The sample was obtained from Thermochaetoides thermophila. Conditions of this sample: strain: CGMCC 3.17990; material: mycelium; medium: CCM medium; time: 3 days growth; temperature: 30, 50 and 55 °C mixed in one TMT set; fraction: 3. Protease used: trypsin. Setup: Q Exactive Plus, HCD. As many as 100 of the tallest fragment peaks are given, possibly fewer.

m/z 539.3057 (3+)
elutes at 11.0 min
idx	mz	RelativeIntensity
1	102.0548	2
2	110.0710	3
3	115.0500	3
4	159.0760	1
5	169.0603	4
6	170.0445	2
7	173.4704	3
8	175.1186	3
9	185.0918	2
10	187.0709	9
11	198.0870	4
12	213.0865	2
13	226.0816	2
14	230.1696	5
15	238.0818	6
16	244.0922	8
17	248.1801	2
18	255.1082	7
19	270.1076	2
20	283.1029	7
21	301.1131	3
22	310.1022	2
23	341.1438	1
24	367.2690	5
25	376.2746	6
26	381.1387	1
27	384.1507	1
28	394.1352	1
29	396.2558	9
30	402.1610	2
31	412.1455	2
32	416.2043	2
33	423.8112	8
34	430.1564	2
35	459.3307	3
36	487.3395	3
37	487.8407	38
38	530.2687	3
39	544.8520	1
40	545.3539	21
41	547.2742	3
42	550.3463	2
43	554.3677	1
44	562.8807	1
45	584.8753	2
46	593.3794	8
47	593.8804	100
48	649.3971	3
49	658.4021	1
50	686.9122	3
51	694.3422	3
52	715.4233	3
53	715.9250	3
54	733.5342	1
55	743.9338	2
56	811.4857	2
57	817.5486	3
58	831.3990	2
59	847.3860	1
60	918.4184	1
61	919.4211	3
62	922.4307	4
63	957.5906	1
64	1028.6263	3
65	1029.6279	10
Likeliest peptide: EGGGEPDGALK(tmt)K(tmt) 99%
Mods: a TMT 6/10/11-plex tag on K11 and a TMT 6/10/11-plex tag on K12 | Formula: C64[13C]8H120N16[15N]2O23 | Calculated mass: 1614.8983 Da | Mass error: -1.9 ppm | Share of listed intensity explained: 72% | Species: Chaetomium thermophilum | Neutral mass: 1614.895 Da | Residues whose order the peaks leave open: none
Assignments:
mz,ion
102.05,a1+
115.05,int. GG
159.08,a2+
169.06,b2-H2O+
185.09,int. PD-CO
187.07,b2+
213.09,int. PD
226.08,b3-H2O+
230.17,tag ion
244.09,b3+
270.11,int. PDG
283.10,b4-H2O+
301.11,b4+
341.14,int. GGEP
367.27,y2++
376.27,y1+
402.16,a5+
412.15,b5-H2O+
423.81,y3++
430.16,b5+
459.33,y4++
487.84,y5++
545.35,y6++
584.88,y7-H2O++
593.88,y7++
649.40,y8-H2O++
658.40,y8++
686.91,y9++
715.42,y10++
715.93,y10++ isotope
733.53,y2+
743.93,y11++
811.49,int. PDGALK(tmt)